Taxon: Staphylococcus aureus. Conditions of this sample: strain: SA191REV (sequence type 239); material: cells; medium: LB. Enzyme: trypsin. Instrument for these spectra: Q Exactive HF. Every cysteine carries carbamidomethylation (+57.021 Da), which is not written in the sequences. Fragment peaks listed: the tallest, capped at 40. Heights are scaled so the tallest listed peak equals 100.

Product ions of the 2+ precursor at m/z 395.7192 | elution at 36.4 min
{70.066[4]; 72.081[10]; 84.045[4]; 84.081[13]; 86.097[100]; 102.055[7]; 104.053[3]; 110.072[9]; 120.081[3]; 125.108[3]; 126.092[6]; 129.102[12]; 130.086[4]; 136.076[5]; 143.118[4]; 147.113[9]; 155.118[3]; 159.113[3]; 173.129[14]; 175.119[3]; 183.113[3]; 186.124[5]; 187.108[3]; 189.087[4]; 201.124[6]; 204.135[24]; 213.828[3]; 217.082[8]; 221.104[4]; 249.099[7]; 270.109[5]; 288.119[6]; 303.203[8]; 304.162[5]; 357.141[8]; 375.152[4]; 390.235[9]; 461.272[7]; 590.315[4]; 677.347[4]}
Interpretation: LSEASVGK
Estimated confidence: 0.99
Mods: none; Monoisotopic mass: 789.4232 Da; Error: +0.8 ppm; Bonds covered: 7 of 7; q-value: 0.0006; Protein match: Phosphopentomutase (deoB, P63925); Observed mass: 789.424 Da; Residues the ladder does not order: none
Fragment matches:
{70.066[4] unassigned; 72.081[10] imm. V; 84.045[4] imm. E-H2O; 84.081[13] imm. K-NH3; 86.097[100] imm. L/I; 102.055[7] imm. E; 104.053[3] unassigned; 110.072[9] unassigned; 120.081[3] unassigned; 125.108[3] unassigned; 126.092[6] unassigned; 129.102[12] y1-H2O; 130.086[4] y1-NH3; 136.076[5] unassigned; 143.118[4] unassigned; 147.113[9] y1; 155.118[3] unassigned; 159.113[3] unassigned; 173.129[14] a2; 175.119[3] unassigned; 183.113[3] b2-H2O; 186.124[5] y2-H2O; 187.108[3] y2-NH3; 189.087[4] internal-SE-CO; 201.124[6] b2; 204.135[24] y2; 213.828[3] unassigned; 217.082[8] internal-SE; 221.104[4] unassigned; 249.099[7] unassigned; 270.109[5] internal-SEA-H2O; 288.119[6] internal-SEA; 303.203[8] y3; 304.162[5] unassigned; 357.141[8] unassigned; 375.152[4] internal-SEAS; 390.235[9] y4; 461.272[7] y5; 590.315[4] y6; 677.347[4] y7}